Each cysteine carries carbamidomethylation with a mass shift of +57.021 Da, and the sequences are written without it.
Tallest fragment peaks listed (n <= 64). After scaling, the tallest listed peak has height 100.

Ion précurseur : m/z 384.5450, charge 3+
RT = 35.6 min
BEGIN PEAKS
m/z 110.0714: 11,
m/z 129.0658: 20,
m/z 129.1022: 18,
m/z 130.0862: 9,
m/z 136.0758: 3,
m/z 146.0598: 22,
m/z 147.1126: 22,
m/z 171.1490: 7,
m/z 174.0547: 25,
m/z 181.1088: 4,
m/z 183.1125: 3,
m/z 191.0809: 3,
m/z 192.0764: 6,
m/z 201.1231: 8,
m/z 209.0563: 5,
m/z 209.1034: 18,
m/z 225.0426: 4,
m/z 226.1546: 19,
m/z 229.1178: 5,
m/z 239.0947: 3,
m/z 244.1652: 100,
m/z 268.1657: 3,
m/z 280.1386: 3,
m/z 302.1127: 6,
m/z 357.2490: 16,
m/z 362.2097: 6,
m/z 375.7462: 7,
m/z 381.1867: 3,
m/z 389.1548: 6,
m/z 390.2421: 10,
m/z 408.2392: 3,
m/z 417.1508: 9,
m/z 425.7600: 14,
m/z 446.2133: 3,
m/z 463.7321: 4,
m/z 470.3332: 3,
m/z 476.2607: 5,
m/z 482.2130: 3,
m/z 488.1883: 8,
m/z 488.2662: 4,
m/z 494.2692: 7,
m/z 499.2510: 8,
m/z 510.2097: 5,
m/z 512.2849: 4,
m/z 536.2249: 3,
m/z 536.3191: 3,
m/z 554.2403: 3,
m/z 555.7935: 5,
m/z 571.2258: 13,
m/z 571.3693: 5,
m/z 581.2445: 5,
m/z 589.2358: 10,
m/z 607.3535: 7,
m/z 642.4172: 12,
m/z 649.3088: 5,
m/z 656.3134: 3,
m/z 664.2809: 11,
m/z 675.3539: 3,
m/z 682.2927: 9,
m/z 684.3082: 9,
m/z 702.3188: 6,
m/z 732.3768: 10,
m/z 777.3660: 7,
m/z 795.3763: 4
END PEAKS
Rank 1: (+42.01)-SMNLGIHLPK
Estimated confidence: 0.85
Alternative assignments: (+42.01)-SMNLGHILPK (0.05)
These differ by one swap of neighbours.
PTMs: acetylation on the N-terminus; Molecular formula: C51H86N14O14S; Mass error: -3.2 ppm; Explained intensity: 35%; Bonds covered: 3 of 9; Precursor neutral mass: 1150.613 Da
Matched peaks, assuming the first: [(244.1652, "y2"), (147.1126, "y1"), (226.1546, "y2-H2O"), (129.1022, "y1-H2O"), (357.2490, "y3"), (110.0714, "imm(H)"), (130.0862, "y1-NH3"), (777.3660, "b7-H2O"), (795.3763, "b7")]

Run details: The sample was sourced from Homo sapiens. Ion dissociation was performed by HCD.